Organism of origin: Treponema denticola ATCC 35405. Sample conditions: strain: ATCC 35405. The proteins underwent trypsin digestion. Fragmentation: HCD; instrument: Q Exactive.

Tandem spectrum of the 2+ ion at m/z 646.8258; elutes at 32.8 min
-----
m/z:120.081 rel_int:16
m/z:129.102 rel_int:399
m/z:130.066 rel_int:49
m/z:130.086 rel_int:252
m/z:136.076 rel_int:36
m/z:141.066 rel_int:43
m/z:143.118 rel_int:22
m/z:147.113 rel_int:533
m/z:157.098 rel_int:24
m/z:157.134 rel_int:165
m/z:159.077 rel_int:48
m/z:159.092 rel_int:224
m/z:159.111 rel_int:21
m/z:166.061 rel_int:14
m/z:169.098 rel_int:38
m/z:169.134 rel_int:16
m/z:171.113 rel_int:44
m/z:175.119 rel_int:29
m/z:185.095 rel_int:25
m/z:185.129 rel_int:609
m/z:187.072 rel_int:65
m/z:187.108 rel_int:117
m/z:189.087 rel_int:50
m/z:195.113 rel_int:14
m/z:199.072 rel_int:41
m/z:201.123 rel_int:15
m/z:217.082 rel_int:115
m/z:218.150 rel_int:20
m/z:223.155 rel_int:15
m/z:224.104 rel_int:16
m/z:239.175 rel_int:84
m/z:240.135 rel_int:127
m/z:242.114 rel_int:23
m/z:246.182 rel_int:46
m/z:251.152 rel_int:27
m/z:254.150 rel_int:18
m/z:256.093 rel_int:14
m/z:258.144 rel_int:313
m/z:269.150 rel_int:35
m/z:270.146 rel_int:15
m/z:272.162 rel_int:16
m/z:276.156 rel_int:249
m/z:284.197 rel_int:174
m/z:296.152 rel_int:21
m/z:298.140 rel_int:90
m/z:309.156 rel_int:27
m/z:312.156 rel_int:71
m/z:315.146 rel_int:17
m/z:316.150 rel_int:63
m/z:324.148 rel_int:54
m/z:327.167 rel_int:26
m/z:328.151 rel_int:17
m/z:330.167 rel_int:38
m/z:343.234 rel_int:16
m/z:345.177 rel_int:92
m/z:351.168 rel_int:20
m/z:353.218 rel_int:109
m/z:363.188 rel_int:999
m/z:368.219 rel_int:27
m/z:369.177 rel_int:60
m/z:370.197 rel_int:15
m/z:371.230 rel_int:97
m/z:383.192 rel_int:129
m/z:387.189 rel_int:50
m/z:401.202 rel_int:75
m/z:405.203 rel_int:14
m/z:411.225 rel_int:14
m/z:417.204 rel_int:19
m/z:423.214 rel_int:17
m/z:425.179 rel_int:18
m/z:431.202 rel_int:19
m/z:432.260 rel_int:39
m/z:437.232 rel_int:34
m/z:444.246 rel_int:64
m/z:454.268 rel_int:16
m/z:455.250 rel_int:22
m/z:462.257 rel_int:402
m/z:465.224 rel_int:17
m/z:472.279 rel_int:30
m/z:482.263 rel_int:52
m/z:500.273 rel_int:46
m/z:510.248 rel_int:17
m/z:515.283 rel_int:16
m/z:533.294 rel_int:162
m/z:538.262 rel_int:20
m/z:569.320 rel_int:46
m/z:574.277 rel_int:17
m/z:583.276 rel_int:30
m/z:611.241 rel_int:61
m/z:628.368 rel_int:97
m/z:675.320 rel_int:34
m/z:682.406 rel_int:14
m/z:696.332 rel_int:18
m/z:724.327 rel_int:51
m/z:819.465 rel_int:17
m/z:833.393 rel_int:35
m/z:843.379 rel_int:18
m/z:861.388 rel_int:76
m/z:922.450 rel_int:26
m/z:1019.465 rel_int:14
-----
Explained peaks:
  147.113 y1
  246.182 y2
  432.260 y3
  569.320 y4
  682.406 y5
  819.465 y6
  187.072 b2
  611.241 b6
  724.327 b7
  861.388 b8
  431.202 b8(2+)
  129.102 y1-H2O
  130.086 y1-NH3
  843.379 b8-H2O
  159.077 a2
  696.332 a7
  833.393 a8
  159.092 W immonium
Assignment: ADTGEHIHWVK 0.99
PTMs: none
Elemental formula: C58H85N17O17
Calculated monoisotopic mass: 1291.6309 Da
Precursor error: +4.7 ppm
Bonds covered: 7 of 10
Protein's organism: Treponema denticola
Observed mass: 1291.637 Da